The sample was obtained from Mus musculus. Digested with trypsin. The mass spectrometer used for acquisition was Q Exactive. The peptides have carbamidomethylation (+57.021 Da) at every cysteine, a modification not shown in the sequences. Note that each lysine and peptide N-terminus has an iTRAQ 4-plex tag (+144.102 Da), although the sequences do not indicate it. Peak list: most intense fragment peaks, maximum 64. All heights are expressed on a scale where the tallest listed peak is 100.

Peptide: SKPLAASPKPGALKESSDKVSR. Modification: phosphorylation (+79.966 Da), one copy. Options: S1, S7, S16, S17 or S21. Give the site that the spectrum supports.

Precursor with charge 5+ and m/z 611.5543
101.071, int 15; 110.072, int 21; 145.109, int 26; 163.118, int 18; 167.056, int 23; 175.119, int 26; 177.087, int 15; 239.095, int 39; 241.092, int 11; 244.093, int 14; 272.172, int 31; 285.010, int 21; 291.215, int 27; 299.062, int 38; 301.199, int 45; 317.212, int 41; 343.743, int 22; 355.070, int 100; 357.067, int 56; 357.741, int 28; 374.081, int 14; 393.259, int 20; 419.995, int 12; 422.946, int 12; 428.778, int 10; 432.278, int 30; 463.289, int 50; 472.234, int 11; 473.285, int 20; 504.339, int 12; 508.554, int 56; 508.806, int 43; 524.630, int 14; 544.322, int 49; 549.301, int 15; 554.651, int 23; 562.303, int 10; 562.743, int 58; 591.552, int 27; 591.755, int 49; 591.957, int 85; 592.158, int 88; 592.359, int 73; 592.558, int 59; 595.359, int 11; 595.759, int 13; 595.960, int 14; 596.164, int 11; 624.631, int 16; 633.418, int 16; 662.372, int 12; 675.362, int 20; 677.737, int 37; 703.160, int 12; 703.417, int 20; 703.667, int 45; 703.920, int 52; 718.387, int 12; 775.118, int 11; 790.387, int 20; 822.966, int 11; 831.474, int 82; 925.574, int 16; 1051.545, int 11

It sits on S7: SKPLAAS(ph)PKPGALKESSDKVSR. The signal assigned to b3++ at 301.199, b4++ at 357.741 and b5++ at 393.259 is compatible with S7 and not with S1. The assignment to S7 agrees with y13+++ at 554.651, y15+++ at 677.737 and y13++ at 831.474, while the assignment to S16 does not. Take y13+++ at 554.651, y15+++ at 677.737 and y13++ at 831.474: this evidence fits S7 and not S17.

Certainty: confident, 99%
Peak labels: 145.109 is cleaved tag, 175.119 is y1, 301.199 is b3++, 317.212 is y4++, 357.741 is b4++, 393.259 is b5++, 428.778 is b6++, 463.289 is b7-H3PO4++, 504.339 is b2, 554.651 is y13+++, 591.957 is precursor-H3PO4^5, 592.158 is precursor-H3PO4^5 13C, 592.359 is precursor-H3PO4^5 13C2, 592.558 is precursor-H3PO4^5 13C3, 633.418 is y4, 662.372 is y9++, 677.737 is y15+++, 822.966 is y13-NH3++, 831.474 is y13++, 925.574 is b7-H3PO4, 1051.545 is y8